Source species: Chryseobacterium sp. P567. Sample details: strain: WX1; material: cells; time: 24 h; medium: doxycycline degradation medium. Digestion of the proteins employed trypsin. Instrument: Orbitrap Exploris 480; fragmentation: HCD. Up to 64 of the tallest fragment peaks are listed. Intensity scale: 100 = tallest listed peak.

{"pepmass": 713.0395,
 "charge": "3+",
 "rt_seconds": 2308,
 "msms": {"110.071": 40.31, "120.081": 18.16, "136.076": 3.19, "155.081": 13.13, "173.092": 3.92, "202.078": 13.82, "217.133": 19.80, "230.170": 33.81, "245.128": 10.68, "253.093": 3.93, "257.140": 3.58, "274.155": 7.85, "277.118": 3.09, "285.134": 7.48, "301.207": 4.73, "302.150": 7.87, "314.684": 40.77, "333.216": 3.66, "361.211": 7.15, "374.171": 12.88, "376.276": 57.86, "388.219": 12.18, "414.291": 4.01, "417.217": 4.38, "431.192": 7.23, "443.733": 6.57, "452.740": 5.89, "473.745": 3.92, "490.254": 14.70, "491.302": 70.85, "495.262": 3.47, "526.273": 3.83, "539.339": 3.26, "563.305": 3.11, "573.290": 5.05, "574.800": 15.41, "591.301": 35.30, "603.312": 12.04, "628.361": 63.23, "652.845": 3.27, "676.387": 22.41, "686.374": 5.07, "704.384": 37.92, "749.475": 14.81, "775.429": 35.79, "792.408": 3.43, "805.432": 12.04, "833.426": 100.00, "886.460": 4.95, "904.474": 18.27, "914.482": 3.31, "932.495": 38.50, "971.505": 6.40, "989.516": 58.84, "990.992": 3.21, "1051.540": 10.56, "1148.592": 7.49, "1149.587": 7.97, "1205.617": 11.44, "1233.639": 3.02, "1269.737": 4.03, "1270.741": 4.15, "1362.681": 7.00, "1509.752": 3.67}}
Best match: [+229.1629]-METIEVGPFEFHDK[+229.1629]
Conf.: 99%
Modified residues: a TMT 6/10/11-plex tag on the N-terminus and a TMT 6/10/11-plex tag on K14
Chemical formula: C92[13C]8H151N19[15N]2O28S
Precursor error: -0.0 ppm
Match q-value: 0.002
Precursor neutral mass: 2136.097 Da
Stretches of unproven order: none
Fragment assignments:
376.28: y1
491.30: y2
628.36: y3
314.68: y3^2+
775.43: y4
388.22: y4^2+
904.47: y5
452.74: y5^2+
1051.54: y6
526.27: y6^2+
1148.59: y7
574.80: y7^2+
1205.62: y8
603.31: y8^2+
652.85: y9^2+
361.21: b1
490.25: b2
591.30: b3
704.38: b4
833.43: b5
932.50: b6
989.52: b7
1233.64: b9
1362.68: b10
1509.75: b11
886.46: y5-H2O
443.73: y5-H2O^2+
573.29: b3-H2O
686.37: b4-H2O
914.48: b6-H2O
971.51: b7-H2O
333.22: a1
563.31: a3
676.39: a4
805.43: a5
155.08: int(GP)
217.13: int(PF-CO)
245.13: int(PF)
253.09: int(HD)
257.14: int(FH-CO)
277.12: int(FE)
285.13: int(FH)
302.15: int(GPF)
374.17: int(PFE)
431.19: int(GPFE)
110.07: imm H
120.08: imm F
230.17: tag ion
1149.59: y7 M+1